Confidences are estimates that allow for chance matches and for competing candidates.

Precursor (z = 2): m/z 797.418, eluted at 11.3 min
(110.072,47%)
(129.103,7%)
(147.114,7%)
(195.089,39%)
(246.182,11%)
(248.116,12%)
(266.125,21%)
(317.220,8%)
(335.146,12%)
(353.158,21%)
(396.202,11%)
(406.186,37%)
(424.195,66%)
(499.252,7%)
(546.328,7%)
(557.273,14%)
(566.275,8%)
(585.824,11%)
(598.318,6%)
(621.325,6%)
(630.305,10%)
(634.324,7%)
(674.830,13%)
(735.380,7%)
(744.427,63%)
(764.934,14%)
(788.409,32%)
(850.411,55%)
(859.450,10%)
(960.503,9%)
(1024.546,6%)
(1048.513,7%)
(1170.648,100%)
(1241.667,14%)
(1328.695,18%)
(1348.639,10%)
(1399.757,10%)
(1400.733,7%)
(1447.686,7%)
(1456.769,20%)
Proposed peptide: HGASAPLTDPTTQAVK
Reliability: 0.99
Monoisotopic mass: 1592.8158 Da
Intensity explained: 93%
Backbone bonds with an ion: 12 of 15
Organism: Acididesulfobacillus acetoxydans
Order not shown by the fragments: P6-L7, P10-T11, T12-Q13
Fragment ions:
(110.072,47%) Imm-H
(129.103,7%) y1-H2O
(147.114,7%) y1
(195.089,39%) b2
(246.182,11%) y2
(248.116,12%) b3-H2O
(266.125,21%) b3
(317.220,8%) y3
(335.146,12%) b4-H2O
(353.158,21%) b4
(396.202,11%) a5
(406.186,37%) b5-H2O
(424.195,66%) b5
(499.252,7%) PTTQA internal
(546.328,7%) y5
(557.273,14%) ?
(566.275,8%) b12-H2O(2+)
(585.824,11%) y11(2+)
(598.318,6%) PTTQAV internal
(621.325,6%) ?
(630.305,10%) b13-H2O(2+)
(634.324,7%) b7
(674.830,13%) b14(2+)
(735.380,7%) b8
(744.427,63%) y7
(764.934,14%) ?
(788.409,32%) p-H2O(2+)
(850.411,55%) b9
(859.450,10%) y8
(960.503,9%) y9
(1024.546,6%) ?
(1048.513,7%) b11
(1170.648,100%) y11
(1241.667,14%) y12
(1328.695,18%) y13
(1348.639,10%) b14
(1399.757,10%) y14
(1400.733,7%) ?
(1447.686,7%) ?
(1456.769,20%) y15

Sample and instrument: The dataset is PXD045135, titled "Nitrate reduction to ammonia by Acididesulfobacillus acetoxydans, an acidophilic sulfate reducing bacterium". The specimen is from Acididesulfobacillus acetoxydans. Sample details: strain: DSM 29876; material: cells; medium: anoxic basal medium with glycerol and yeast extract; time: mid-exponential phase; treatment: sulfate as electron acceptor (20 mM sulfate). Proteins were proteolysed with trypsin. Setup: Orbitrap Exploris 480, HCD.